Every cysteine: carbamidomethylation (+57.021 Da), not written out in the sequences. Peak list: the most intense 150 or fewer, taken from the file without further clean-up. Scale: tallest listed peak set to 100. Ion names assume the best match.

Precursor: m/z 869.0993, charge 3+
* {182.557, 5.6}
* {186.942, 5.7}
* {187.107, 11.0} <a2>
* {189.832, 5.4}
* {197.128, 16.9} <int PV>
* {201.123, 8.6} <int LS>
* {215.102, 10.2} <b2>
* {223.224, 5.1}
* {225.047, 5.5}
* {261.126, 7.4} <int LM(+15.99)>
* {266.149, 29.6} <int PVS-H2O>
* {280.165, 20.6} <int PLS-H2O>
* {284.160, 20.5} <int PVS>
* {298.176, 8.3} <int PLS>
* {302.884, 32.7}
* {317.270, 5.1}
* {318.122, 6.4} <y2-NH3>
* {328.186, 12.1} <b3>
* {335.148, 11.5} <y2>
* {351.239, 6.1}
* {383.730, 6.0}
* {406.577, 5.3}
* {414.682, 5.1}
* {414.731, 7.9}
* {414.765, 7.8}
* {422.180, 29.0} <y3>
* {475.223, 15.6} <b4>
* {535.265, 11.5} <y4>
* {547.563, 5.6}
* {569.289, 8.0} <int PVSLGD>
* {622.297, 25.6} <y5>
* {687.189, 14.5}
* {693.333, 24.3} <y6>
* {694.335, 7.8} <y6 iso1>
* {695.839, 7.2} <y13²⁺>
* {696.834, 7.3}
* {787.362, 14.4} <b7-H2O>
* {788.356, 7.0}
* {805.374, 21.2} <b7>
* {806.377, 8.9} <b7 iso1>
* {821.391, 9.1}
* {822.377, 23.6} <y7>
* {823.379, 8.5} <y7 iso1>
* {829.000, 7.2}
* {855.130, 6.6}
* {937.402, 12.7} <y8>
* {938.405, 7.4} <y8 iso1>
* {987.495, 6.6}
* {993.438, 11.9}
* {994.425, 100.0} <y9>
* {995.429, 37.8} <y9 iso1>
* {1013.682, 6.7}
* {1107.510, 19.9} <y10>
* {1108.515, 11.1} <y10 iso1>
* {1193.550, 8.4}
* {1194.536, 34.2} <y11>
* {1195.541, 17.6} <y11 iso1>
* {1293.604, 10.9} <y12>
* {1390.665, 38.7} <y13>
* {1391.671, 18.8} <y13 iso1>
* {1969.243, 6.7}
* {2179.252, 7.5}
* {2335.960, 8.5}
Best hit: DVLM(+15.99)TQTPLSLPVSLGDQ(+0.98)ASISCR (98%)
Chemical formula: C109H185N29O40S2
Precursor error: -0.6 ppm
Share of listed intensity explained: 76%
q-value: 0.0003
Order taken from the database: D1-V2, T5-T7, P8-L11, C23-R24

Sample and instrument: Sample from Mus musculus. Sample conditions: genotype: wild type; treatment: IgG control pull-down. The protease used was trypsin. Note that the data were acquired on Q Exactive with HCD fragmentation.